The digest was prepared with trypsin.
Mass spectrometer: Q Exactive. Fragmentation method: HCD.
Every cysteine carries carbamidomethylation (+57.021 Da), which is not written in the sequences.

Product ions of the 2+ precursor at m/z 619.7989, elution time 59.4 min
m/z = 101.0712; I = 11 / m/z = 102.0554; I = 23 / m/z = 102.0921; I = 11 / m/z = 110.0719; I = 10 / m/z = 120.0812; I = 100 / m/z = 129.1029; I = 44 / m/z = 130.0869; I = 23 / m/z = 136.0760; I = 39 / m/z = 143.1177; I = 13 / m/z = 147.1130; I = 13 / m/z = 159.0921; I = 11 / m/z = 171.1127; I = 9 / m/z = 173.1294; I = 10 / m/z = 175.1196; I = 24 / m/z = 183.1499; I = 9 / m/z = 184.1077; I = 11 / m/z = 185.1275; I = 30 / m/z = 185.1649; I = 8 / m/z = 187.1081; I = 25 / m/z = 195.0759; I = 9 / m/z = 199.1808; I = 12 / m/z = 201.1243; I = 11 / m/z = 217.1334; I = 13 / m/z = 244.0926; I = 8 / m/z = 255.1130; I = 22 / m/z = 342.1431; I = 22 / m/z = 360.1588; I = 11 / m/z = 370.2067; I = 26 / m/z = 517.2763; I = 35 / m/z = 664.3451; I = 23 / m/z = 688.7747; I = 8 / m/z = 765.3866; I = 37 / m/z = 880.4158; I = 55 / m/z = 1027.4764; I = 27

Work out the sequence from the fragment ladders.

A precursor at m/z 619.7989 with charge 2+ means a neutral mass of 1237.583 Da.

Stepping through the y ions from the C-terminus, beginning from water plus a proton (19.018):
y1 185.1275: +166.1097 = R(+10.01)
y3 370.2067: +185.0792 = a gap consistent with A + N, or G + Q
y4 517.2763: +147.0696 = F
y5 664.3451: +147.0688 = F
y6 765.3866: +101.0415 = T
y7 880.4158: +115.0292 = D
y8 1027.4764: +147.0606 = F
MH+ exceeds the last y ion by 211.11, corresponding to a gap consistent with N + P

Together the steps give [211.11]FDTFF[185.0792]R(+10.01), with each open stretch written as its mass.

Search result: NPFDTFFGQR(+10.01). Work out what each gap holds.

211.11 = NP (calculated 211.096)
185.0792 = GQ (calculated 185.080)
The peptide's calculated mass is 1237.576 Da.

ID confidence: 99%
Interpreted peaks: Q immonium = 101.0712 | F immonium = 120.0812 | a2 = 184.1077 | y1 = 185.1275 | b2-NH3 = 195.0759 | b3-NH3 = 342.1431 | y3 = 370.2067 | y4 = 517.2763 | y5 = 664.3451 | y6 = 765.3866 | y7 = 880.4158 | y8 = 1027.4764